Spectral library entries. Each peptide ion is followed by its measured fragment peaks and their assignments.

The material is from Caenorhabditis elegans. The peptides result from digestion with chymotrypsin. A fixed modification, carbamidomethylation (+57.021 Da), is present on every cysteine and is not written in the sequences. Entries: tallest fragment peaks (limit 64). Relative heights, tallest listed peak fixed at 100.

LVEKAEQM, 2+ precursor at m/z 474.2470
(101.071 5) <imm(Q)>
(102.055 5) <imm(E)>
(104.053 8) <imm(M)>
(110.072 3)
(129.067 4)
(129.102 33)
(133.032 5)
(136.076 4)
(150.058 20) <y1>
(171.077 4)
(173.092 7) <AE-CO internal>
(173.129 3)
(185.165 100) <a2>
(189.087 4)
(201.087 11) <AE internal>
(213.160 18) <b2>
(217.082 5)
(222.124 4)
(240.098 7) <EQ-H2O internal>
(240.135 30) <EK-H2O internal>
(258.109 5) <EQ internal>
(258.145 10) <EK internal>
(260.107 12) <y2-H2O>
(278.117 9) <y2>
(284.140 3)
(293.161 5)
(311.172 12) <EKA-H2O internal>
(329.146 10) <AEQ internal>
(329.182 19) <EKA internal>
(351.167 7)
(357.177 8)
(369.178 8)
(372.123 7)
(390.134 6) <y3-NH3>
(395.193 4)
(410.240 5)
(422.204 7)
(428.251 9) <VEKA internal>
(435.235 3)
(440.215 15)
(457.241 6) <KAEQ internal>
(461.170 3) <y4-NH3>
(523.324 4) <b5-H2O>
(541.335 5) <b5>
(551.248 4)
(557.293 8)
(568.273 6)
(574.321 3)
(586.284 7)
(588.279 4) <y5-H2O>
(602.362 8)
(606.292 12) <y5>
(642.385 6) <a6>
(670.378 4) <b6>
(685.352 4)
(700.299 5)
(717.326 6) <y6-H2O>
(718.310 11) <y6-NH3>
(731.406 8)
(735.334 20) <y6>
(784.443 4)
(817.377 3) <y7-NH3>
(834.403 7) <y7>
(846.433 3)
How sure: high

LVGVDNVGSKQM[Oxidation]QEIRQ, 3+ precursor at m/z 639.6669
(157.097 10) <VG internal>
(182.081 8)
(183.150 5)
(185.165 100) <a2>
(186.124 7)
(213.160 29) <b2>
(230.077 21) <DN internal>
(234.124 7)
(247.112 8)
(251.151 20)
(270.182 21) <b3>
(272.125 7) <GVD internal>
(297.109 5)
(303.178 19) <y2>
(329.146 8) <VDN internal>
(341.146 9)
(341.255 6)
(369.141 7)
(386.168 12) <GVDN internal>
(396.176 7)
(416.262 22) <y3>
(440.215 10)
(453.690 8)
(457.242 5)
(468.209 8)
(482.270 5)
(485.237 11)
(518.211 5)
(535.815 7)
(541.201 6)
(545.306 11) <y4>
(582.297 8) <y9^2>
(612.421 6)
(654.285 10)
(673.365 16) <y5>
(756.401 22) <y6-CH4SO>
(769.313 9)
(820.401 14) <y6>
(867.433 8)
(884.460 29) <y7-CH4SO>
(898.357 7)
(948.459 21) <y7>
(1004.482 5)
(1012.556 11) <y8-CH4SO>
(1029.448 13)
(1076.553 13) <y8>
(1099.587 13) <y9-CH4SO>
(1139.588 6)
(1156.609 71) <y10-CH4SO>
(1163.583 9) <y9>
(1220.607 54) <y10>
(1255.679 13) <y11-CH4SO>
(1278.671 39)
(1319.677 14) <y11>
(1369.722 7) <y12-CH4SO>
(1433.719 12) <y12>
(1467.720 6)
(1484.751 21) <y13-CH4SO>
(1531.725 6) <y13-NH3>
(1548.747 18) <y13>
(1623.814 9)
(1640.838 44) <y15-CH4SO>
(1704.838 38) <y15>
(1739.904 6) <y16-CH4SO>
How sure: high

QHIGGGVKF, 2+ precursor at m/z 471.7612
(110.071 6) <imm(H)>
(120.081 12) <imm(F)>
(129.102 100)
(136.076 18)
(147.113 3)
(157.109 6)
(166.061 2)
(166.087 12) <y1>
(169.097 3)
(176.082 3)
(183.124 6)
(185.129 2)
(211.119 9)
(220.120 16)
(223.156 4)
(226.156 4)
(228.146 3)
(228.171 4) <VK internal>
(243.146 10)
(245.186 2)
(248.115 31) <b2-H2O>
(249.099 80) <b2-NH3>
(249.160 8)
(271.141 12) <GGGV internal>
(277.155 8) <y2-NH3>
(282.182 2)
(285.156 5) <IGGG internal>
(294.182 24) <y2>
(296.209 2)
(310.177 3)
(313.235 3)
(324.204 5)
(341.230 6)
(356.230 9)
(359.241 36)
(361.199 8) <b3-H2O>
(379.210 9) <b3>
(384.225 3)
(417.247 3)
(418.220 2) <b4-H2O>
(419.205 6) <b4-NH3>
(450.210 3)
(454.314 3)
(455.298 39)
(475.242 2) <b5-H2O>
(476.226 9) <b5-NH3>
(493.289 4)
(504.269 3)
(521.284 4)
(530.331 2)
(531.244 14)
(532.264 24) <b6-H2O>
(550.275 5) <b6>
(564.315 10) <y6>
(603.337 18)
(618.301 2)
(621.348 2) <a7>
(631.332 9) <b7-H2O>
(649.343 3) <b7>
(667.370 4)
(677.399 8) <y7>
(777.438 4) <b8>
(814.459 3) <y8>
(924.507 3)
How sure: high